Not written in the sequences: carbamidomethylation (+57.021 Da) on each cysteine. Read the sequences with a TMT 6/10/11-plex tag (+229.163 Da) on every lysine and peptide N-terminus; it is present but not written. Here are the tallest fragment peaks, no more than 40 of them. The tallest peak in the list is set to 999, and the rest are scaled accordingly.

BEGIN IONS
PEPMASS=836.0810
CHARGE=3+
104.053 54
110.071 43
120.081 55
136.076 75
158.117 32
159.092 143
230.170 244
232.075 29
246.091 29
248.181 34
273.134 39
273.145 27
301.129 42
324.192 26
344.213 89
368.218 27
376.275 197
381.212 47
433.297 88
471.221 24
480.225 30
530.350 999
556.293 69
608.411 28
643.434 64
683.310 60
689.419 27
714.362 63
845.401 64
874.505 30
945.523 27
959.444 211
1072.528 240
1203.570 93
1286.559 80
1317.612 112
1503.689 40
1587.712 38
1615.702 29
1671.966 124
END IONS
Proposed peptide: NPDGTMNLMNWECAIPGK, 99%
PTMs: only the fixed ones
Error: -0.3 ppm
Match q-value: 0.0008
Protein: SUMO-conjugating enzyme UBC9 (UBE2I, P63279)
Protein's organism: Homo sapiens
Precursor neutral mass: 2505.221 Da
Peak assignments: 530.350 -> y3; 230.170 -> intact tag; 1072.528 -> b8; 959.444 -> b7; 376.275 -> y1; 159.092 -> W immonium; 1317.612 -> b10; 1203.570 -> b9; 344.213 -> b1; 433.297 -> y2; 556.293 -> b3; 845.401 -> b6; 643.434 -> y4; 714.362 -> b5; 104.053 -> M immonium; 301.129 -> internal-NW; 1503.689 -> b11; 273.134 -> internal-NW-CO; 874.505 -> y6; 246.091 -> internal-MN; 232.075 -> internal-CA; 1615.702 -> b12-NH3

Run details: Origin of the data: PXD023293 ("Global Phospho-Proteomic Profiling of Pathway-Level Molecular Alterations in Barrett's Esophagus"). This one is from Homo sapiens. Enzymatic digestion was performed using trypsin. Recorded on Q Exactive HF-X. These are deconvoluted peaks, so an ion of higher charge, the precursor included, can appear at its 1+ m/z.